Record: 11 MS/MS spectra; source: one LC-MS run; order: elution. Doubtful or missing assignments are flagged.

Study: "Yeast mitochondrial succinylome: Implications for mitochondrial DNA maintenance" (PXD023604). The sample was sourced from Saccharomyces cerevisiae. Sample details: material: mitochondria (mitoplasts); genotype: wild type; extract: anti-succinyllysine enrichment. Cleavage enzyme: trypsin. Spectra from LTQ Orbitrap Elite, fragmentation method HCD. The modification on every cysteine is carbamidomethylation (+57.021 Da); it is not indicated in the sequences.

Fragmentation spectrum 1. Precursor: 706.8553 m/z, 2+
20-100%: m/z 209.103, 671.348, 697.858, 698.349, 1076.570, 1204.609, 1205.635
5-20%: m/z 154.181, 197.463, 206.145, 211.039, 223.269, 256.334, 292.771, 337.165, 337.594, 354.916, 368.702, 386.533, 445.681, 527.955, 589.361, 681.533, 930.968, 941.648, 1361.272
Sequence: AHQEQTEKTLK(succ) (toss-up) / AHQEQTEK(succ)TLK (long shot)
The fragments leave the site open.
Explained peaks (top candidate): 209.103 [b2]; 337.165 [b3]; 589.361 [y4]; 671.348 [y10 2+]; 697.858 [precursor-H2O 2+]; 698.349 [precursor-NH3 2+]; 1076.570 [y8]; 1204.609 [y9]

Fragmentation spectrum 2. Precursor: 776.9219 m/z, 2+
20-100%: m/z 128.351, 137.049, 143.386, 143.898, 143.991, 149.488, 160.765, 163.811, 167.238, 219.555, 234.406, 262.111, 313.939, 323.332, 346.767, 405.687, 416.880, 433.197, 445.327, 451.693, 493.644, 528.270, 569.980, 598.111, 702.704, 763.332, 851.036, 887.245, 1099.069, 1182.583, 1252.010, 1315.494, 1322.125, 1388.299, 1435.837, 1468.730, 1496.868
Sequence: unknown

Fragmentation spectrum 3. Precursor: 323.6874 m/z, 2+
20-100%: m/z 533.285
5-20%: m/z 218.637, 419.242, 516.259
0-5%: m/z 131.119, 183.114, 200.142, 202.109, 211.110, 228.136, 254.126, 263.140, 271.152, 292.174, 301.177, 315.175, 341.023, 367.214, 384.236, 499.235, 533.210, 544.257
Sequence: no peptide assigned

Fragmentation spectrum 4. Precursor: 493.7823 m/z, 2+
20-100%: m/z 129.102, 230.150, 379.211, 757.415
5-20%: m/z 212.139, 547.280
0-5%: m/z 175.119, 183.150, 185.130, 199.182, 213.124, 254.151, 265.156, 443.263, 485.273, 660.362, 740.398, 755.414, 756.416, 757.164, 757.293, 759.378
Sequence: no confident match

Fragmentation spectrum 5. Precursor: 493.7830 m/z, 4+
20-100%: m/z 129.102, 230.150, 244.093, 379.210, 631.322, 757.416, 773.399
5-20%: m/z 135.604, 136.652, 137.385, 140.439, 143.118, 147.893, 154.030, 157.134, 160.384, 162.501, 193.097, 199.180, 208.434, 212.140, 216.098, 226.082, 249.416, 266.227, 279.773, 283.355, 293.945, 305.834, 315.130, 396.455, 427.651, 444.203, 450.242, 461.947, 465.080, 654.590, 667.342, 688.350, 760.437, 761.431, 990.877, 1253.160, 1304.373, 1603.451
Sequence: not identified

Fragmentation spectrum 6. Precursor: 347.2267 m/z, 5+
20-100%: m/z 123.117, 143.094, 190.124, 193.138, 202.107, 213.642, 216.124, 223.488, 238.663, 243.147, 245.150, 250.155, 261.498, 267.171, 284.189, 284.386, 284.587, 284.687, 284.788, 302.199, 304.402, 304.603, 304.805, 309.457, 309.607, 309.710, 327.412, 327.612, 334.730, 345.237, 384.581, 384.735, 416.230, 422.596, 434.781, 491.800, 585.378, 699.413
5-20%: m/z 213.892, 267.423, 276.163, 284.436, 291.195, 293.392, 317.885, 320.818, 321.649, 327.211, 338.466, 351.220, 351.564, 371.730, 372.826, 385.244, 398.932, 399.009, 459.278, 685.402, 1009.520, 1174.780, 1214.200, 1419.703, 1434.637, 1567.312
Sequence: no reliable match

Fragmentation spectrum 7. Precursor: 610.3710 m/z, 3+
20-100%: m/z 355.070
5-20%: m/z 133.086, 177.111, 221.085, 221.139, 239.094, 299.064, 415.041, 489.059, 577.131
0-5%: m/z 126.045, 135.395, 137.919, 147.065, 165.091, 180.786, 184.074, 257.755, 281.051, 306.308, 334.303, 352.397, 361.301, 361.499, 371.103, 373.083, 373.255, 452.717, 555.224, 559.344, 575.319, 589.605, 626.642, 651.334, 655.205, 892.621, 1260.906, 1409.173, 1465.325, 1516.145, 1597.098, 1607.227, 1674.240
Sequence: no peptide assigned

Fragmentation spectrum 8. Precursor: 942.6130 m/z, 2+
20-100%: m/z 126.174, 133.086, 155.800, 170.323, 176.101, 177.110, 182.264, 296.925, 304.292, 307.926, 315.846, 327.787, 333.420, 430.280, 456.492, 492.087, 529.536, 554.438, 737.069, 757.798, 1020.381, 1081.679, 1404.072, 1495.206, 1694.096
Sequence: unknown

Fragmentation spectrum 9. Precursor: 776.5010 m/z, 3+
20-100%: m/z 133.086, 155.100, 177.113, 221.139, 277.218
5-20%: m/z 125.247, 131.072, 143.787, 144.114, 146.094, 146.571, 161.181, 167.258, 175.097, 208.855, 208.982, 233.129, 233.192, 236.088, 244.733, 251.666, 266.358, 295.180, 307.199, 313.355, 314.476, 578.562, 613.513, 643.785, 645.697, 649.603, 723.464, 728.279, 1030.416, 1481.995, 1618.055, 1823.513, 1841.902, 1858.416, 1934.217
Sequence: unidentified

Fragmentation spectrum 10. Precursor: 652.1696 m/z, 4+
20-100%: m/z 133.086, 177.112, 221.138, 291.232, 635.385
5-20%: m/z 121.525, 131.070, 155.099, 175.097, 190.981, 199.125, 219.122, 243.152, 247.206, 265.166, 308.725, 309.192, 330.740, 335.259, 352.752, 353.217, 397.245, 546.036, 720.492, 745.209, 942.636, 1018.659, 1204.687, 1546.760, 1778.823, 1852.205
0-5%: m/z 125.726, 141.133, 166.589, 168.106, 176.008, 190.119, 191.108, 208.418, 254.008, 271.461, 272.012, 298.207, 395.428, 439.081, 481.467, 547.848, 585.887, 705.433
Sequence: unknown

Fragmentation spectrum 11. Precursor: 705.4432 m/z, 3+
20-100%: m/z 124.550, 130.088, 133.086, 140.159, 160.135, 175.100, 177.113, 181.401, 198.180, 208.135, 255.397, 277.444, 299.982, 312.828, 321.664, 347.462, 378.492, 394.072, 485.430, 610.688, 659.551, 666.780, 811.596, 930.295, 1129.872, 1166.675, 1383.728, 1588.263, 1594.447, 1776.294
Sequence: unidentified